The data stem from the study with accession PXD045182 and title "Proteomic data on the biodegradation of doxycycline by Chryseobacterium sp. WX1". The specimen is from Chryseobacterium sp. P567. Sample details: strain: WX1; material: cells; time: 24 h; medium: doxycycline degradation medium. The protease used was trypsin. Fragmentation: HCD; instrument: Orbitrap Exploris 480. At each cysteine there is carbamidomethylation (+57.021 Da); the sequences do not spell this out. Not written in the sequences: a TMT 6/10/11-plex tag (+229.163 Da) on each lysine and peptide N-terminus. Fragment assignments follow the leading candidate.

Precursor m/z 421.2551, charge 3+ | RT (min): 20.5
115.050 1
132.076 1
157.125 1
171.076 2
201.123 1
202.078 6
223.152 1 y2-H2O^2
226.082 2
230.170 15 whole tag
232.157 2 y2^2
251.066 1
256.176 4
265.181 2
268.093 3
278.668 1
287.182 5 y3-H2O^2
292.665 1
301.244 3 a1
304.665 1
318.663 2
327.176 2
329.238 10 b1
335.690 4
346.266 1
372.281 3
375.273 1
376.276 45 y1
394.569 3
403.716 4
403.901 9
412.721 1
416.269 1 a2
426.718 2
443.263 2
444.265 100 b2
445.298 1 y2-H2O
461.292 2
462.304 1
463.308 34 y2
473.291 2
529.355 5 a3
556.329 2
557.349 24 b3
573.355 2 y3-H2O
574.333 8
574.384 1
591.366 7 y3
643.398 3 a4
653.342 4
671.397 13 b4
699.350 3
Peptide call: VDINQSK
How sure: secure, 99%
Theoretical neutral mass: 1260.7443 Da; Explained intensity: 76%; Cleavages seen: 6 of 6; Observed mass: 1260.743 Da